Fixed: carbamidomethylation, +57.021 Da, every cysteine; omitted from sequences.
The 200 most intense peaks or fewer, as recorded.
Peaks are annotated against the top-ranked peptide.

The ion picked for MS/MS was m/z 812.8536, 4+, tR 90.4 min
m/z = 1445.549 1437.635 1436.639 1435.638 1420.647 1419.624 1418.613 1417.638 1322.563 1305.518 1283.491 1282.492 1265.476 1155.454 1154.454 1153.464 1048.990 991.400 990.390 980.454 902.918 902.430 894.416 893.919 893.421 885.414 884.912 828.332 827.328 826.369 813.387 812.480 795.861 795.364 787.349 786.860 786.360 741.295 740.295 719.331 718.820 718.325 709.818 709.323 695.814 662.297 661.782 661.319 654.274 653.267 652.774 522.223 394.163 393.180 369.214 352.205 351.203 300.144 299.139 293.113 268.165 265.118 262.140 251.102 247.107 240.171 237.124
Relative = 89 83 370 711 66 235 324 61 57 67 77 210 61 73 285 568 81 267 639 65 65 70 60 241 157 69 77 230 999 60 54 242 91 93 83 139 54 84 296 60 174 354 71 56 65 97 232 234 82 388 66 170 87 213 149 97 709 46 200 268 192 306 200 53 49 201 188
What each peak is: int(TY-CO) (237.124) | int(TY-H2O) (247.107) | int(YS) (251.102) | y2 (262.140) | int(TY) (265.118) | int(IPG) (268.165) | int(EY) (293.113) | int(PGIT) (369.214) | y3 (393.180) | int(TYE) (394.163) | y4 (522.223) | b11-H2O++ (652.774) | y5 (653.267) | y5 iso1 (654.274) | int(PGITYE) (661.319) | b11++ (661.782) | b12-H2O++ (709.323) | b12-NH3++ (709.818) | b12++ (718.325) | y6 (740.295) | y6 iso1 (741.295) | b14-H2O++ (786.360) | b14++ (795.364) | b14++ iso1 (795.861) | y7 (827.328) | y7 iso1 (828.332) | b16-H2O++ (893.421) | b16-NH3++ (893.919) | b16-NH3++ iso1 (894.416) | b16++ (902.430) | y8 (990.390) | y8 iso1 (991.400) | y9 (1153.464) | y10-NH3 (1265.476) | y10 (1282.492) | y10 iso1 (1283.491) | b11-NH3 (1305.518) | b11 (1322.563) | b12-H2O (1417.638) | b12-NH3 (1418.613) | b12-NH3 iso1 (1419.624) | b12 (1435.638) | b12 iso1 (1436.639) | b12 iso2 (1437.635) | y11 (1445.549)
Best hit: QASADHPWHEYIPGITYEYYSSMEMDK (firm)
Modified residues: none | Elemental formula: C146H202N34O47S2 | Share of listed intensity explained: 76% | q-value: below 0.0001 | Taxon: Paracoccus denitrificans | Observed mass: 3247.385 Da | Order not shown by the fragments: Q1-Y11, P13-G14, I15-T16, D26-K27

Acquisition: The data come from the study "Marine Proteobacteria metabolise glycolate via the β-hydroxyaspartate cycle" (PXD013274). The sample derives from Paracoccus denitrificans PD1222. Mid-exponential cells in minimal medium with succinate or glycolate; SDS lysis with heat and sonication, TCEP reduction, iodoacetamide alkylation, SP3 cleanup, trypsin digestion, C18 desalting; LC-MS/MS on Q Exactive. Enzyme: trypsin. MS/MS acquired on Q Exactive.